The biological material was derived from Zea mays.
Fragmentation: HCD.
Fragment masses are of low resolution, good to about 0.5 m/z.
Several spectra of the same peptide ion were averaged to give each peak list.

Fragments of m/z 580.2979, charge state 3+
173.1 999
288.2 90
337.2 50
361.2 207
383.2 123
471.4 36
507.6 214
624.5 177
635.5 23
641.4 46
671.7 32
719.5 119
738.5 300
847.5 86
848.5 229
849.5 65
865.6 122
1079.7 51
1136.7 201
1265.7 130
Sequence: SLC[+57.0215]LEGTLQPHEVAGK (90%)
Molecular formula: C74H123N21O25S | Theoretical neutral mass: 1737.8720 Da | Matched intensity: 72% | Backbone bonds with an ion: 5 of 15 | Residues whose order the peaks leave open: S1-C3, T7-L8, Q9-K16
Assignments: 173.1 -> a2+ | 361.2 -> b3+ | 624.5 -> y12-H2O++ | 719.5 -> y7-H2O+ | 847.5 -> y8-H2O+ | 848.5 -> y8-NH3+ | 849.5 -> y8-NH3+ iso1 | 865.6 -> y8+ | 1079.7 -> y10+ | 1136.7 -> y11+ | 1265.7 -> y12+